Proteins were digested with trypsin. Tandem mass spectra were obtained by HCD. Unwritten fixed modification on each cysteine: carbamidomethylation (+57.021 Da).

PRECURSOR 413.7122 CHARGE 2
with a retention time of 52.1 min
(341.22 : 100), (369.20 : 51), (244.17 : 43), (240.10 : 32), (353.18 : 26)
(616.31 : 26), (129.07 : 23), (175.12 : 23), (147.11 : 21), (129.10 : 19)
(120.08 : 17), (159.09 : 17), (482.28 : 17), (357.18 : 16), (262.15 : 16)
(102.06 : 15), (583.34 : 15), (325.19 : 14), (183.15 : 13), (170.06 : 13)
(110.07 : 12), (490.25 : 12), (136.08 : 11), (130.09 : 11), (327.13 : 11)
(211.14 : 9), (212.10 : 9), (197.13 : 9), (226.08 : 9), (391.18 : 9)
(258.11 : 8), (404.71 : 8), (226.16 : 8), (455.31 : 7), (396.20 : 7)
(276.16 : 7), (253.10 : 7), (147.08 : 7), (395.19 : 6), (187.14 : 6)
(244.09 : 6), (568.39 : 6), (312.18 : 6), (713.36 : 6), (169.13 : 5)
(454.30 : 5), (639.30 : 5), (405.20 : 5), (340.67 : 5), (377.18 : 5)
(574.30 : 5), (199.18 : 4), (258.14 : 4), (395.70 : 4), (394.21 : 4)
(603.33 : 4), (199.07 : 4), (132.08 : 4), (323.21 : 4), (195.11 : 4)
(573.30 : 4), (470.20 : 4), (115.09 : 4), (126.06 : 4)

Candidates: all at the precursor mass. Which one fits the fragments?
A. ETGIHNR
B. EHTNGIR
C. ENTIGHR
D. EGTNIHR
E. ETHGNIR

Option C. Matched b and y fragment ions: 1 for A, 1 for B, 5 for C, 2 for D and 1 for E.

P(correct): 0.98
Assigned peaks: y3 (369.20), y1 (175.12), y4 (482.28), a1 (102.06), H immonium (110.07), b3-18 (327.13), b2-18 (226.08), parent-18^2 (404.71), b2 (244.09), y2 (312.18), parent-17^2 (405.20)